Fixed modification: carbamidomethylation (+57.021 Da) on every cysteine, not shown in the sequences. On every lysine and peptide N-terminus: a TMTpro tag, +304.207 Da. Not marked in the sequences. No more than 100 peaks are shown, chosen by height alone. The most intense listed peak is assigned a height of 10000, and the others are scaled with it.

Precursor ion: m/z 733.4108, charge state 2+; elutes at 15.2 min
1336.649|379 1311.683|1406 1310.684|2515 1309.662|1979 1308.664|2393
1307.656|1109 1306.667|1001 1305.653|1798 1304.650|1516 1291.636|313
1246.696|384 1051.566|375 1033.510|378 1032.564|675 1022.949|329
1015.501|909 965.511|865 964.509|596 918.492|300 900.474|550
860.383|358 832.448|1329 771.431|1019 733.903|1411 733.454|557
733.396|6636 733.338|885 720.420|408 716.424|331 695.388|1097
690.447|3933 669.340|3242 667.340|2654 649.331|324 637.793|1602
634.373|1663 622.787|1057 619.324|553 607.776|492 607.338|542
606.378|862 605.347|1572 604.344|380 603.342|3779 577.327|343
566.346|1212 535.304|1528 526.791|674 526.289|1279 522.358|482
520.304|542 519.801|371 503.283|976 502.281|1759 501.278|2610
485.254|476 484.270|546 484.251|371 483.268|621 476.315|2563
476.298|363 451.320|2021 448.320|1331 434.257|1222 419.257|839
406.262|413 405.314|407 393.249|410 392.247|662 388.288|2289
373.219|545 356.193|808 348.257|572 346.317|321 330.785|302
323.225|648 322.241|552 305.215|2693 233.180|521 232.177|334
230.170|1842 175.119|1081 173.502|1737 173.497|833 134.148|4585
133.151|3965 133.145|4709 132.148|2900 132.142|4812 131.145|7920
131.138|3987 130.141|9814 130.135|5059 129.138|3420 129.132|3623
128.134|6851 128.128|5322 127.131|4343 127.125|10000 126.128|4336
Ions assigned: 451.320: y1 +K; 566.346: y2 +D; 695.388: y3 +E; 832.448: y4 +H; 1032.564: y6 +TV; 434.257: b1 +E; 535.304: b2 +T; 634.373: b3 +V; 771.431: b4 +H; 900.474: b5 +E; 1015.501: b6 +D; 406.262: a1; 606.378: a3; 305.215: whole tag; 126.128: reporter ion; 127.125: reporter ion; 127.131: reporter ion; 128.128: reporter ion; 128.134: reporter ion; 129.132: reporter ion; 129.138: reporter ion; 130.135: reporter ion; 130.141: reporter ion; 131.138: reporter ion; 131.145: reporter ion; 132.142: reporter ion; 132.148: reporter ion; 133.145: reporter ion; 133.151: reporter ion; 134.148: reporter ion
Candidate peptides:
1) ETVHEDK (confidence 99%)
Elemental formula: C51[13C]14H106N12[15N]4O21
Calculated monoisotopic mass: 1464.8070 Da
Mass error: +0.1 ppm
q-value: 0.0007
Precursor neutral mass: 1464.807 Da
Order taken from the database: none
Probable second peptide in the scan: SQSLQDQPTR/2 at m/z 732.39, with 175.119: y1; 373.219: y3; 501.278: y4; 520.304: b2; 607.338: b3; 720.420: b4

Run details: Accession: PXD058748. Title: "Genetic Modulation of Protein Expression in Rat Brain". Sample origin: Rattus norvegicus. Conditions of this sample: material: whole brain. Protease for the digest: trypsin. Instrument: Orbitrap Fusion; fragmentation: HCD.